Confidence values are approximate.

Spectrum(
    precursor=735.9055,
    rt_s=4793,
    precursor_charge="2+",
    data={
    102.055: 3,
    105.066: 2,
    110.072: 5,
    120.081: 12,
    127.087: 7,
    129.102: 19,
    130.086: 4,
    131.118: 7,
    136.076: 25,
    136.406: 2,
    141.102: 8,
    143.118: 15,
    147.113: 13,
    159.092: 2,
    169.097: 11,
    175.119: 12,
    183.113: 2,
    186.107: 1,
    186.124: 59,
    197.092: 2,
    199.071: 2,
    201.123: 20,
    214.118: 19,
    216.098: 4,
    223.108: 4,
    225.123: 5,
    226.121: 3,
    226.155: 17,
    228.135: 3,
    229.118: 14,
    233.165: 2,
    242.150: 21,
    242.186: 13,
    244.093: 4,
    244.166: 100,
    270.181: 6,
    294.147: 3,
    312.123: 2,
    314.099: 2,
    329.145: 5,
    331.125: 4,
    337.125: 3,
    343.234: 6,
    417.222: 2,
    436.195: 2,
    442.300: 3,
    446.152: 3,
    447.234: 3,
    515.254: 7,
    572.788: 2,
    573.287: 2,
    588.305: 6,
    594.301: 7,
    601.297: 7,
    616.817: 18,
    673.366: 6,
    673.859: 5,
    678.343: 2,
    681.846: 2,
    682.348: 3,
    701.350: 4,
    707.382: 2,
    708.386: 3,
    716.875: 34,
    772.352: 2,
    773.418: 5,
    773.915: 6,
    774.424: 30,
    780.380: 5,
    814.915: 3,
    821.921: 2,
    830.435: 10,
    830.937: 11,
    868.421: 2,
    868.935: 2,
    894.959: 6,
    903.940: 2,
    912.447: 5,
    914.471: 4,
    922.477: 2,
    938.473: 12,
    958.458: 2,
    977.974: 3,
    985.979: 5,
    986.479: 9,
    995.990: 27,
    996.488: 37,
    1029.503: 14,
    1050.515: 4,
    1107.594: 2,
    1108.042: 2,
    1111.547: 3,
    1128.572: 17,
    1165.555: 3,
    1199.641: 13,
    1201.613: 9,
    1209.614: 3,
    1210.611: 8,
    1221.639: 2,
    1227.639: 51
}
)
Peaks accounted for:
| m/z | ion |
|---|---|
| 102.055 | imm(E) |
| 129.102 | y1-H2O |
| 130.086 | y1-NH3 |
| 143.118 | a1 |
| 147.113 | y1 |
| 226.155 | y2-H2O |
| 242.186 | a2 |
| 244.166 | y2 |
| 270.181 | b2 |
| 343.234 | y3 |
| 442.300 | y4 |
| 515.254 | b8 2+ |
| 914.471 | b7 |
| 1029.503 | b8 |
| 1111.547 | b9-NH3 |
| 1128.572 | b9 |
| 1199.641 | a10 |
| 1201.613 | y10 |
| 1210.611 | b10-NH3 |
| 1227.639 | b10 |
Putative peptide: (+57.02)-IVMELRDDVVPK - 70%
Neutral mass: 1469.796 Da

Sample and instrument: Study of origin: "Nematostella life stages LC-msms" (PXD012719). Sample origin: Nematostella vectensis. Cleavage enzyme: trypsin. How were the spectra acquired? On Q Exactive, using HCD.